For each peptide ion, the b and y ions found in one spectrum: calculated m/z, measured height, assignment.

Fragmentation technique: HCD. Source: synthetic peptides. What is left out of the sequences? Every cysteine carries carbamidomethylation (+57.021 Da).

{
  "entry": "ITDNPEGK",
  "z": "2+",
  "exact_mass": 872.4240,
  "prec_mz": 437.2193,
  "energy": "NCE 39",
  "mz": [147.113, 204.134, 215.139, 333.177, 430.230, 544.273, 659.299, 760.347],
  "intensity": [16.00, 54.98, 12.00, 4.00, 100.00, 21.00, 15.00, 30.00],
  "ion": ["y1+", "y2+", "b2+", "y3+", "y4+", "y5+", "y6+", "y7+"]
}

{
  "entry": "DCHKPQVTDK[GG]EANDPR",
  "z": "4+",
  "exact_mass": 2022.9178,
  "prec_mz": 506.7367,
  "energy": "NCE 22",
  "mz": [272.172, 276.065, 441.875, 472.233, 484.889, 501.242, 508.568, 541.240, 546.583, 572.279, 583.627, 584.925, 662.309, 701.321, 726.830],
  "intensity": [56.01, 1.00, 2.00, 1.00, 4.00, 6.00, 7.00, 6.00, 4.00, 6.00, 3.00, 100.00, 1.00, 1.00, 2.00],
  "ion": ["y2+", "b2+", "b10+++", "y7++", "b11+++", "y4+", "b12+++", "b9++", "b13+++", "y5+", "y14+++", "b14+++", "b10++", "y6+", "b11++"]
}

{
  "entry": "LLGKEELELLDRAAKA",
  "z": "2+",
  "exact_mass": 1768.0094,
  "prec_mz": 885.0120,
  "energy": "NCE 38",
  "mz": [218.150, 227.175, 284.197, 360.224, 412.292, 516.325, 541.334, 627.353, 631.352, 670.377, 743.417, 744.436, 771.928, 783.461, 840.488, 857.520, 912.504, 986.563, 1099.647, 1228.690, 1357.732, 1542.849],
  "intensity": [25.00, 46.00, 8.00, 8.00, 9.00, 91.02, 27.00, 8.00, 32.01, 24.00, 11.00, 47.00, 16.00, 10.00, 13.00, 71.00, 11.00, 87.99, 91.02, 87.99, 100.00, 36.01],
  "ion": ["y2+", "b2+", "b3+", "y4+", "b4+", "y5+", "b5+", "b11++", "y6+", "b6+", "y13++", "y7+", "y14++", "b7+", "b15++", "y8+", "b8+", "y9+", "y10+", "y11+", "y12+", "y14+"]
}

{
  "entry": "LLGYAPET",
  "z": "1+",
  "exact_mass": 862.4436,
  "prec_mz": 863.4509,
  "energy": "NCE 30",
  "mz": [120.066, 227.175, 249.108, 284.197, 346.161, 417.198, 447.260, 518.297],
  "intensity": [3.00, 10.00, 6.00, 12.00, 100.00, 22.00, 3.00, 6.00],
  "ion": ["y1+", "b2+", "y2+", "b3+", "y3+", "y4+", "b4+", "b5+"]
}

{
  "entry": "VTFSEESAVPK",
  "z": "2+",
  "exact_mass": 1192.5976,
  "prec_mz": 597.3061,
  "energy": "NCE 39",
  "mz": [147.113, 201.123, 244.166, 343.234, 414.271, 501.303, 630.346, 759.388, 846.420, 993.489, 1094.536],
  "intensity": [12.00, 21.00, 100.00, 10.00, 3.00, 6.00, 5.00, 5.00, 13.00, 3.00, 1.00],
  "ion": ["y1+", "b2+", "y2+", "y3+", "y4+", "y5+", "y6+", "y7+", "y8+", "y9+", "y10+"]
}

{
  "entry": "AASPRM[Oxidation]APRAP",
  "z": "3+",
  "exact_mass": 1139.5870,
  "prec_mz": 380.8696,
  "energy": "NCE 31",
  "mz": [116.071, 143.081, 187.108, 230.114, 343.209, 407.721, 440.262, 456.248, 499.764, 511.299, 535.282, 658.334],
  "intensity": [22.58, 51.61, 9.68, 6.45, 6.45, 6.45, 38.72, 48.39, 100.00, 19.36, 64.50, 6.45],
  "ion": ["y1+", "b2+", "y2+", "b3+", "y3+", "y7++", "y4+", "y8++", "y9++", "y5+", "y10++", "y6+"]
}

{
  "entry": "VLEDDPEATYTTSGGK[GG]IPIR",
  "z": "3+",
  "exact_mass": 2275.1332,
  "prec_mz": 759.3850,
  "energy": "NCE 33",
  "mz": [175.119, 213.160, 342.202, 370.742, 385.256, 399.253, 427.764, 457.229, 471.280, 498.340, 572.256, 740.478, 797.499, 798.352, 852.949, 854.521, 869.389, 941.553, 970.436, 1032.498, 1042.600, 1143.648, 1306.711, 1407.759, 1478.796, 1607.839],
  "intensity": [16.00, 64.01, 5.00, 4.00, 81.98, 4.00, 5.00, 4.00, 7.00, 21.00, 10.00, 8.00, 27.00, 6.00, 21.00, 79.98, 8.00, 81.98, 6.00, 4.00, 81.01, 100.00, 54.98, 42.99, 18.99, 6.00],
  "ion": ["y1+", "b2+", "b3+", "y5++", "y3+", "y6++", "y7++", "b4+", "y8++", "y4+", "b5+", "y5+", "y6+", "b7+", "y15++", "y7+", "b8+", "y8+", "b9+", "y18++", "y9+", "y10+", "y11+", "y12+", "y13+", "y14+"]
}

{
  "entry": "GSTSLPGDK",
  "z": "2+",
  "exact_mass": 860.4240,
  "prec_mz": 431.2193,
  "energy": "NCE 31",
  "mz": [145.061, 147.113, 208.611, 262.140, 265.153, 319.161, 416.214, 529.298, 616.330, 717.378],
  "intensity": [7.00, 5.00, 2.00, 6.00, 1.00, 8.00, 100.00, 17.00, 24.00, 12.00],
  "ion": ["b2+", "y1+", "y4++", "y2+", "y5++", "y3+", "y4+", "y5+", "y6+", "y7+"]
}

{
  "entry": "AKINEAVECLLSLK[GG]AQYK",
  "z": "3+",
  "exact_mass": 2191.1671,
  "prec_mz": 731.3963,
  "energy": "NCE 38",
  "mz": [147.113, 200.139, 310.176, 313.223, 314.177, 427.266, 432.751, 438.235, 509.272, 556.309, 627.346, 721.390, 726.414, 751.410, 855.457, 864.494, 951.526, 1015.488, 1064.610, 1128.572, 1177.694, 1337.725],
  "intensity": [35.01, 30.00, 34.01, 8.00, 18.99, 14.00, 8.00, 21.00, 64.99, 16.00, 31.01, 6.00, 39.99, 66.02, 35.01, 28.00, 100.00, 39.99, 43.99, 16.00, 11.00, 8.00],
  "ion": ["y1+", "b2+", "y2+", "b3+", "b6++", "b4+", "y6++", "y3+", "y4+", "b5+", "b6+", "b13++", "b7+", "y5+", "b8+", "y6+", "y7+", "b9+", "y8+", "b10+", "y9+", "y10+"]
}

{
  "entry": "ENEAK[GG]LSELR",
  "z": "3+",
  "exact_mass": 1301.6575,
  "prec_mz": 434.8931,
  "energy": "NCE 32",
  "mz": [175.119, 244.093, 252.642, 288.203, 373.135, 417.246, 430.253, 444.173, 504.278, 617.362, 686.310, 859.500, 930.537],
  "intensity": [14.00, 6.00, 2.00, 38.99, 3.00, 23.00, 3.00, 1.00, 100.00, 50.00, 1.00, 2.00, 2.00],
  "ion": ["y1+", "b2+", "y4++", "y2+", "b3+", "y3+", "y6++", "b4+", "y4+", "y5+", "b5+", "y6+", "y7+"]
}

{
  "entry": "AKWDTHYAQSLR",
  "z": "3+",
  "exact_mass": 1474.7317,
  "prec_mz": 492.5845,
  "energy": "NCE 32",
  "mz": [175.119, 200.139, 288.203, 369.201, 370.180, 375.235, 386.219, 437.730, 451.711, 488.254, 501.246, 503.294, 545.767, 574.331, 602.293, 638.807, 702.855, 737.394, 739.352, 874.453, 975.501, 1090.528],
  "intensity": [17.00, 18.99, 3.00, 3.00, 6.00, 14.00, 4.00, 31.01, 3.00, 40.99, 4.00, 25.00, 22.00, 68.99, 2.00, 100.00, 5.00, 72.02, 10.00, 12.00, 7.00, 5.00],
  "ion": ["y1+", "b2+", "y2+", "y6++", "b6++", "y3+", "b3+", "y7++", "b7++", "y8++", "b4+", "y4+", "y9++", "y5+", "b5+", "y10++", "y11++", "y6+", "b6+", "y7+", "y8+", "y9+"]
}

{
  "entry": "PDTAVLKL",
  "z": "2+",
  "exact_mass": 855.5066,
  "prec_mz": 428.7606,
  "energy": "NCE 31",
  "mz": [132.102, 213.087, 260.197, 314.135, 373.281, 385.172, 484.240, 543.386, 644.434, 759.461],
  "intensity": [37.01, 83.98, 100.00, 58.01, 41.99, 97.02, 83.01, 18.99, 33.01, 41.99],
  "ion": ["y1+", "b2+", "y2+", "b3+", "y3+", "b4+", "b5+", "y5+", "y6+", "y7+"]
}

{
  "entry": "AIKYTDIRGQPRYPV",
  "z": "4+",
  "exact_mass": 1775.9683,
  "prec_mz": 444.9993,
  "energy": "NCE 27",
  "mz": [118.086, 185.128, 215.139, 316.182, 378.202, 380.211, 467.265, 476.287, 486.772, 521.619, 531.623, 543.314, 553.970, 569.318, 573.817, 600.828, 631.356, 651.352, 692.361, 700.394, 732.883, 796.931],
  "intensity": [1.00, 4.00, 8.00, 2.00, 2.00, 1.00, 38.99, 2.00, 3.00, 100.00, 22.00, 23.00, 2.00, 6.00, 1.00, 12.00, 4.00, 7.00, 16.00, 2.00, 20.00, 2.00],
  "ion": ["y1+", "b2+", "y2+", "y5++", "y3+", "y6++", "b12+++", "b4+", "y8++", "b13+++", "y13+++", "y9++", "b14+++", "y14+++", "b10++", "y10++", "y5+", "y11++", "b6+", "b12++", "y12++", "y13++"]
}